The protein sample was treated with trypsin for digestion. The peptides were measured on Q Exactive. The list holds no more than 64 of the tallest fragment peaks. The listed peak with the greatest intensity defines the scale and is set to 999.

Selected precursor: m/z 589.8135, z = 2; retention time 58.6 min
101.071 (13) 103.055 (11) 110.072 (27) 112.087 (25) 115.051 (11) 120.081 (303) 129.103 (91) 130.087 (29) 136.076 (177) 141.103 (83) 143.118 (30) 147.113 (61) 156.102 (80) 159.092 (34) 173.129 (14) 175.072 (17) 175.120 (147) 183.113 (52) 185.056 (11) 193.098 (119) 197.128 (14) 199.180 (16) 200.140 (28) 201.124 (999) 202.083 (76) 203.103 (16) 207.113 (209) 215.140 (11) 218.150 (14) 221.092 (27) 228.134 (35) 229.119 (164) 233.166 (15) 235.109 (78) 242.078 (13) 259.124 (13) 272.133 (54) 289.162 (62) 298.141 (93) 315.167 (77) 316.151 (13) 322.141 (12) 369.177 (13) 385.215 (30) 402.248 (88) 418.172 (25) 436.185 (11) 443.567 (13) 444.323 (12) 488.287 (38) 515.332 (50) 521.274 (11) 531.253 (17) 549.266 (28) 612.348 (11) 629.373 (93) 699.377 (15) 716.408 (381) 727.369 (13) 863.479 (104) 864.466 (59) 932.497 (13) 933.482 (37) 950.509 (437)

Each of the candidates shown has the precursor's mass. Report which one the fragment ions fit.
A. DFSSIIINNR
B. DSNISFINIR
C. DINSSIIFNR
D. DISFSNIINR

DISFSNIINR, listed as D. Matched b and y ions by option: 3 for A, 3 for B, 4 for C and 10 for D.

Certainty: 99%
Labelled peaks: 112.09 = imm. R-NH3 | 120.08 = imm. F | 175.12 = y1 | 200.14 = NI-CO internal | 201.12 = a2 | 202.08 = SN internal | 207.11 = SF-CO internal | 228.13 = NI internal | 229.12 = b2 | 235.11 = SF internal | 272.13 = y2-NH3 | 289.16 = y2 | 298.14 = b3-H2O | 315.17 = SNI internal | 316.15 = b3 | 322.14 = SFS internal | 402.25 = y3 | 436.19 = SFSN internal | 515.33 = y4 | 612.35 = y5-NH3 | 629.37 = y5 | 699.38 = y6-NH3 | 716.41 = y6 | 863.48 = y7 | 932.50 = y8-H2O | 933.48 = y8-NH3 | 950.51 = y8